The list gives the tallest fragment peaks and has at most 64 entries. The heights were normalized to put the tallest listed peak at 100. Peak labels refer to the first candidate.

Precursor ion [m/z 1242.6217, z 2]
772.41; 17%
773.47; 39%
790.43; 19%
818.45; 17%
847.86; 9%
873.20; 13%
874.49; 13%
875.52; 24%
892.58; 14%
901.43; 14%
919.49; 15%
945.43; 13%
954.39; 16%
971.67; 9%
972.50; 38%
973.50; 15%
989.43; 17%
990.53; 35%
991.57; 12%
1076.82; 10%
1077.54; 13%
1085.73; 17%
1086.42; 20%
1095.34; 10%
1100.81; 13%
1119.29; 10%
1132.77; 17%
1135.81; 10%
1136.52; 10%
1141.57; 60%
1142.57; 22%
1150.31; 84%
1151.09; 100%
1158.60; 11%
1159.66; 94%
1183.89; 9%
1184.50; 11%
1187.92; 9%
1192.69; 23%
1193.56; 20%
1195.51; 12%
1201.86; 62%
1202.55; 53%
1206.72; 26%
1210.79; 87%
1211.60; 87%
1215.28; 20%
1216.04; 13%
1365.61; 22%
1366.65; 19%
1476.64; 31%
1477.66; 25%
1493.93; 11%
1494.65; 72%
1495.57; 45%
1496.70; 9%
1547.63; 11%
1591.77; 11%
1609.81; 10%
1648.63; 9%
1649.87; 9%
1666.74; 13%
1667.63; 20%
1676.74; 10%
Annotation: 919.49 y7, 1195.51 y9 +FE, 1365.61 y11 +GI, 1494.65 y12 +E, 1609.81 y13 +D, 1666.74 y14 +G, 1159.66 y19²⁺, 818.45 b6, 875.52 b7 +G, 990.53 b8 +D, 772.41 y6-H2O, 901.43 y7-H2O, 972.50 b8-H2O, 1158.60 b10-H2O, 1676.74 b14-H2O, 790.43 y6 or a6, 991.57 b8 M+1, 1366.65 y11 M+1, 1495.57 y12 M+1
Best candidate: R[+10.0083]QLPFR[+10.0083]GDEGIFEESFIEER[+10.0083]
Probability correct: 99%
PTMs: a heavy SILAC label on R1, a heavy SILAC label on R6 and a heavy SILAC label on R20; Chemical formula: C91[13C]18H164N18[15N]12O35; Precursor mass error: +2.6 ppm; Source protein: Sorting nexin-12 (SNX12, Q9UMY4); Protein's organism: Homo sapiens; Order taken from the database: Q2-R6, G10-I11, F12-E13, E14-R20

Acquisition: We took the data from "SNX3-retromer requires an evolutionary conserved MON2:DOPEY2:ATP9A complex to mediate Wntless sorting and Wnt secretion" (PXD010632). Sample from Homo sapiens. Conditions of this sample: strain: RPE-1; material: cell lysate; extract: GFP nanotrap immunoprecipitation; silac channels: GFP (light), GFP-SNX3 (medium), GFP-SNX12 (heavy). For digestion, trypsin was used. Note that the data were acquired on LTQ Orbitrap Velos with CID fragmentation. Fragment m/z values are accurate only to about 0.5.